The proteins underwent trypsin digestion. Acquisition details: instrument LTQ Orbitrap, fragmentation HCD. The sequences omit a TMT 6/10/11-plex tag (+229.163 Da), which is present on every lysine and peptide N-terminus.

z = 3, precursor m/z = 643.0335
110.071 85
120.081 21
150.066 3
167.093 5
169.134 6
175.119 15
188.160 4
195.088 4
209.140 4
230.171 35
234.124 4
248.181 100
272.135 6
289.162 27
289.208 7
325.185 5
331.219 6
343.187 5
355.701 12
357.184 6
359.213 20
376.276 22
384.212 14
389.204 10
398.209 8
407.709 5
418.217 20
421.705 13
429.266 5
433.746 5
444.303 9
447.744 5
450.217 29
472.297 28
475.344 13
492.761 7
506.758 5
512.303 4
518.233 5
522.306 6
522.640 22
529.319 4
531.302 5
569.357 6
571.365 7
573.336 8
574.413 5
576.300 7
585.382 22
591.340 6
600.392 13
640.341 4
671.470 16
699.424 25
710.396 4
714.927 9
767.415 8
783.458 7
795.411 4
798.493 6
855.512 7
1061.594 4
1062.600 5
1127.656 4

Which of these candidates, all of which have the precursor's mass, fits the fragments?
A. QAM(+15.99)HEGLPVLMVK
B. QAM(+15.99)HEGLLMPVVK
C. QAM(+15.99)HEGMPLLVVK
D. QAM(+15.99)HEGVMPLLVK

B. Matched b and y fragment ions: 8 for A, 10 for B, 8 for C and 7 for D.

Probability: 0.99
Fragment ions:
110.071	H immonium
230.171	intact tag
357.184	b4^2+
376.276	y1
421.705	b5^2+
429.266	b2
450.217	b6^2+
475.344	y2
506.758	b7^2+
512.303	b3-CH4SO
574.413	y3
576.300	b3
671.470	y4
767.415	b12-H2O^2+
1061.594	b8-CH4SO